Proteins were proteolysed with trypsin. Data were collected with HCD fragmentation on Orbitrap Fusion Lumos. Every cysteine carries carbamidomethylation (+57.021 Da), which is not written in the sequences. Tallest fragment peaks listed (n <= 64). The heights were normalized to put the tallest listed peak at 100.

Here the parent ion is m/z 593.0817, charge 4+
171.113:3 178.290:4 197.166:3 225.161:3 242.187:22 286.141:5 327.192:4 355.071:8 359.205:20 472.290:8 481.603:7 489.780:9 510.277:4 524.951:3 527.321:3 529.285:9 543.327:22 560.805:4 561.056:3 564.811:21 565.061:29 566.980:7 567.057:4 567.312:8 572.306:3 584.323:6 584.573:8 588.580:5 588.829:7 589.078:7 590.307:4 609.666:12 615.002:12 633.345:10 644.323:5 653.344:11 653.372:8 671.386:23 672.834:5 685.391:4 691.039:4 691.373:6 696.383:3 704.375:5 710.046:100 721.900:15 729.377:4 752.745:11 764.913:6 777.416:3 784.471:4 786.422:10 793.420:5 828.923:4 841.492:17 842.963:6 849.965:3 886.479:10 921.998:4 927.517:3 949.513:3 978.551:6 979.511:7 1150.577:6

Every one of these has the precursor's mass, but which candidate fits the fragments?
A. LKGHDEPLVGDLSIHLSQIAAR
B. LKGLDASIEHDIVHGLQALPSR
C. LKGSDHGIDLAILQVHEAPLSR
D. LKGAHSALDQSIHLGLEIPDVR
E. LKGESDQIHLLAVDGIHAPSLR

B, peptide LKGLDASIEHDIVHGLQALPSR. Series b and y, matched ions: 4 for A, 36 for B, 9 for C, 7 for D and 10 for E.

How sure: very strong
Fragment ions: 359.205 y3+ +PSR | 472.290 y4+ +L | 543.327 y5+ +A | 671.386 y6+ +Q | 784.471 y7+ +L | 841.492 y8+ +G | 978.551 y9+ +H | 489.780 y9++ | 653.372 y12++ +DIV | 721.900 y13++ +H | 481.603 y13+++ | 786.422 y14++ +E | 842.963 y15++ +I | 886.479 y16++ +S | 921.998 y17++ +A | 615.002 y17+++ | 979.511 y18++ +D | 653.344 y18+++ | 691.039 y19+++ +L | 710.046 y20+++ +G | 752.745 y21+++ +K | 564.811 y21++++ | 242.187 b2+ +LK | 527.321 b5+ +GLD | 685.391 b7+ +AS | 927.517 b9+ +IE | 590.307 b11++ +HD | 696.383 b13++ +IV | 764.913 b14++ +H | 510.277 b14+++ | 793.420 b15++ +G | 529.285 b15+++ | 849.965 b16++ +L | 566.980 b16+++ | 609.666 b17+++ +Q | 949.513 b18++ +A | 633.345 b18+++ | 327.192 y6-H2O++ | 777.416 y14-H2O++ | 225.161 b2-NH3+ | 588.580 precursor-H2O++++ | 588.829 precursor-NH3++++ | 171.113 int. GL | 286.141 int. GLD | 565.061 y21++++ 13C | 567.312 b16+++ 13C | 589.078 precursor-NH3++++ 13C | 691.373 y19+++ 13C